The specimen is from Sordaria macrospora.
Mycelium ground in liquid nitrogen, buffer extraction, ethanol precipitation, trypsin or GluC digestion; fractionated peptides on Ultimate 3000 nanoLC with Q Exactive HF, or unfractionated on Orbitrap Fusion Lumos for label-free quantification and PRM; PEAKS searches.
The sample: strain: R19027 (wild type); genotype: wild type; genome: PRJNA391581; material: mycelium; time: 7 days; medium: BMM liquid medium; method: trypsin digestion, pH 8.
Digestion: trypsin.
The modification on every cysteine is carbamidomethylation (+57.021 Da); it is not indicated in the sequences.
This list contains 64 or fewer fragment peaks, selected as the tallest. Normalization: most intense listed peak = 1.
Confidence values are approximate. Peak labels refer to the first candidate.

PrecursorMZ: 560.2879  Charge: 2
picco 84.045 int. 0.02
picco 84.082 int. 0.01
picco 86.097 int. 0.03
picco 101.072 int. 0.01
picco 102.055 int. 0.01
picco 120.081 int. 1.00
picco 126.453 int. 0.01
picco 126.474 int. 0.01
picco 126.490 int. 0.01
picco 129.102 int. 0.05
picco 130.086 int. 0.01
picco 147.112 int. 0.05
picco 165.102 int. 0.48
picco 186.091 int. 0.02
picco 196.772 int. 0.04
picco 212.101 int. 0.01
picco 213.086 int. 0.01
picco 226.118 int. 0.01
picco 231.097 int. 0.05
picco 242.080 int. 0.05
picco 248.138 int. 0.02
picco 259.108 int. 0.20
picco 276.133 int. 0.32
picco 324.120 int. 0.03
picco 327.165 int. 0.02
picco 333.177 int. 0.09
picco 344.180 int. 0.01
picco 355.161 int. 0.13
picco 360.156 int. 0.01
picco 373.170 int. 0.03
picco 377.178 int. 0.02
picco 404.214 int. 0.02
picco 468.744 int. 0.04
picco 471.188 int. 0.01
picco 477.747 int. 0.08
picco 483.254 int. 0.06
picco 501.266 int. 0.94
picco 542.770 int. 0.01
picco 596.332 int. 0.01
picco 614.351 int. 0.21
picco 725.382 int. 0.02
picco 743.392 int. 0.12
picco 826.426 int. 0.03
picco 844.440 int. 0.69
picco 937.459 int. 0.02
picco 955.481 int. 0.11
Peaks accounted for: y1 at 147.112, y3 at 333.177, y4 at 404.214, y5 at 501.266, y6 at 614.351, y7 at 743.392, y8 at 844.440, b2 at 276.133, b3 at 377.178, y1-H2O at 129.102, y1-NH3 at 130.086, y5-H2O at 483.254, y6-H2O at 596.332, y7-H2O at 725.382, y8-H2O at 826.426, y9-NH3 at 955.481, y9-H2O++ at 477.747, b2-NH3 at 259.108, b3-NH3 at 360.156, a2 at 248.138, internal TE-H2O at 213.086, internal PAG at 226.118, internal TE at 231.097, internal TEI at 344.180, internal PAGE at 355.161, E-H2O immonium at 84.045, K-NH3 immonium at 84.082, L/I immonium at 86.097, Q immonium at 101.072, E immonium at 102.055, F immonium at 120.081
Candidates, best first: {"FQTEIPAGEK": "very strong, 99%"}
PTMs: none
Error: +0.4 ppm
Share of listed intensity explained: 84%
Cleavages seen: 7 of 9
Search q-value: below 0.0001
Species: Sordaria macrospora
Measured neutral mass: 1118.561 Da
Order not fixed by the main ion series: F1-Q2, G8-E9